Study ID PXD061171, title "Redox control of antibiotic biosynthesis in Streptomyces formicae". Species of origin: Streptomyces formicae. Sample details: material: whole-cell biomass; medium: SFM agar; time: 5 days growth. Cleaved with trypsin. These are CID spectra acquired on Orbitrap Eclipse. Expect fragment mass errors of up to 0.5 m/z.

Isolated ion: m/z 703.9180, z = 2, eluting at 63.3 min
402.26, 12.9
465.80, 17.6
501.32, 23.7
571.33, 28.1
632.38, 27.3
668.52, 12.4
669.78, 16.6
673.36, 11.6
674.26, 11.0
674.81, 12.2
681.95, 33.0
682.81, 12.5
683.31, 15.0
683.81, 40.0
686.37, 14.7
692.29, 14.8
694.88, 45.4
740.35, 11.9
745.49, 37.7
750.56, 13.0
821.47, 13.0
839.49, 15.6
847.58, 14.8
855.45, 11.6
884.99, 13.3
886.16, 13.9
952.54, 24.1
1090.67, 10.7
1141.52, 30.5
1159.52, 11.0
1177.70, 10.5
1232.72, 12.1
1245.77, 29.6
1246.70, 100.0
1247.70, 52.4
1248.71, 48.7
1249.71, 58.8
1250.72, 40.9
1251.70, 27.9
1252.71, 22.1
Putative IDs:
1. [+304.2071]-GGTTLLTAAAAR (prob. 90%)
Modifications: a TMTpro tag on the N-terminus | Matched intensity: 10% | Bond coverage: 4 of 11 | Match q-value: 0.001 | From protein: Uncharacterized protein (KY5_2769c, A0A291Q8H1) | Residues: 91-102 | Taxon: Streptomyces formicae | Observed mass: 1405.821 Da
Annotated peaks:
- y7, 673.36
- precursor-H2O++, 694.88
- b6, 847.58
- b9, 1090.67
- b11, 1232.72